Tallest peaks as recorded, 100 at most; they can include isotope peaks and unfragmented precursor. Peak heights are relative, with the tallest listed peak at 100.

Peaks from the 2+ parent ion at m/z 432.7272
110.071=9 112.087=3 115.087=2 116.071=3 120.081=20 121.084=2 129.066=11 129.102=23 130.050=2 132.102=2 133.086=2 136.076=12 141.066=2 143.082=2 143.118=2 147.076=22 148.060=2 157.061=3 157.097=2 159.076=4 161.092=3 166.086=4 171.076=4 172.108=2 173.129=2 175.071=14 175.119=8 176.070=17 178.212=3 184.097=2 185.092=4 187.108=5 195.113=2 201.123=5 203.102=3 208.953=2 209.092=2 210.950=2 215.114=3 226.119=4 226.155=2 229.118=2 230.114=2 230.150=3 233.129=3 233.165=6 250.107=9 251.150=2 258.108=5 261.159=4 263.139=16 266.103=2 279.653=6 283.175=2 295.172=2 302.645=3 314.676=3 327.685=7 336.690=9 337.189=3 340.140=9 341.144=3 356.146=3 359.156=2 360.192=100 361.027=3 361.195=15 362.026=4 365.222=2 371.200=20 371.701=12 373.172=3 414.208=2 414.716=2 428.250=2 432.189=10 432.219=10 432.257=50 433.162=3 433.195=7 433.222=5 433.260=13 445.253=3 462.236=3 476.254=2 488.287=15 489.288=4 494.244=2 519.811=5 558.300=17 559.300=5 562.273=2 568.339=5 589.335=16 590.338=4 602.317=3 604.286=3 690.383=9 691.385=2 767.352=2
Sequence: SSTTKPPF
Estimated probability: 99%
Modifications: none; Monoisotopic mass: 863.4389 Da; Cleavages seen: 6 of 7; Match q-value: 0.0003; Protein: Histidine-rich glycoprotein (HRG, P04196); Position in protein: 271-278; Stretches of unproven order: none
Assigned peaks: y3 = 360.192, a2 = 147.076, imm(F) = 120.081, y2 = 263.139, y5 = 589.335, y4 = 488.287, y3+i = 361.195, b2 = 175.071, y6 = 690.383, y6-H2O(2+) = 336.690, b3-H2O = 258.108, y4+i = 489.288, y1 = 166.086, y5+i = 590.338, internal-TT-H2O = 185.092, b2-H2O = 157.061, y6-H2O(2+)+i = 337.189, b6 = 602.317, internal-TK = 230.150, internal-TT = 203.102, b4-H2O = 359.156, y6+i = 691.385, internal-TTKP = 428.250, internal-KP = 226.155, imm(F)+i = 121.084, internal-PP = 195.113, y5(2+) = 295.172

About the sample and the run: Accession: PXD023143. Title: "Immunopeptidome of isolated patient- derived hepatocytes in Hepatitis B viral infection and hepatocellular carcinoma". The sample was taken from Homo sapiens. The sample: extract: HLA-I bound peptides (immunoprecipitation). The workflow contained no protease digestion step. Instrument: Orbitrap Fusion Lumos, HCD.